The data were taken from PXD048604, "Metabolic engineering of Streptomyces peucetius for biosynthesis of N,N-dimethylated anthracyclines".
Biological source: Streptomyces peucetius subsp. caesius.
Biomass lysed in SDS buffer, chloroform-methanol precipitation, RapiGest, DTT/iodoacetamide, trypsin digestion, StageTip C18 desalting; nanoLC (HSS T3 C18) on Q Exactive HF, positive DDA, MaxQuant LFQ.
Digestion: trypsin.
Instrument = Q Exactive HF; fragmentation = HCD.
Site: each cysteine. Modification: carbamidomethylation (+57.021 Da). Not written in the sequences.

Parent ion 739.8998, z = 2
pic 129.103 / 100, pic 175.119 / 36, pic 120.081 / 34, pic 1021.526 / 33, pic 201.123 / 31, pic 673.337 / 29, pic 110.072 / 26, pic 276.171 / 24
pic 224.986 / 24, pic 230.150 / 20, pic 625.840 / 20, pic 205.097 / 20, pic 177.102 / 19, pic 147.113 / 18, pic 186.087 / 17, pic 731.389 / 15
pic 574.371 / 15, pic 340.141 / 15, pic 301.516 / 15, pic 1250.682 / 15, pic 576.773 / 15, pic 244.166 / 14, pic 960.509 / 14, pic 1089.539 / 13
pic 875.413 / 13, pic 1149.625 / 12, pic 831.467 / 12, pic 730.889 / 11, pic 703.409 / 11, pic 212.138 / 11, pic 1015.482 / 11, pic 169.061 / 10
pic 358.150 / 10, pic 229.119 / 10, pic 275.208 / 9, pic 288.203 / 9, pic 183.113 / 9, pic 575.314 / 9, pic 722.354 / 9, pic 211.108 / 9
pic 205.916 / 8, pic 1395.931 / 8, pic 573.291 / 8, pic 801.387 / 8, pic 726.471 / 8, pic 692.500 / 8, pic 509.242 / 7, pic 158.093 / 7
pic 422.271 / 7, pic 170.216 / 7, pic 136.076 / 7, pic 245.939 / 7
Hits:
1. EVTKDEVNAAFKK (99%)
Theoretical neutral mass: 1477.7777 Da; Precursor mass error: +5.0 ppm; Matched intensity: 42%; Cleavages seen: 8 of 12; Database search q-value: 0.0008; Source protein: Type I glyceraldehyde-3-phosphate dehydrogenase (gap, A0ABY6I3E6); Species: Streptomyces peucetius; Precursor neutral mass: 1477.785 Da; Order not shown by the fragments: E1-V2, E6-V7, N8-A10
Matched peaks: 120.081 (immonium F), 129.103 (y1-H2O), 147.113 (y1), 201.123 (a2), 211.108 (b2-H2O), 229.119 (b2), 275.208 (y2), 422.271 (y3), 573.291 (b5), 575.314 (y10^2+), 625.840 (y11^2+), 730.889 (precursor-H2O^2+), 731.389 (precursor-NH3^2+), 801.387 (b7), 1021.526 (y9), 1149.625 (y10), 1250.682 (y11)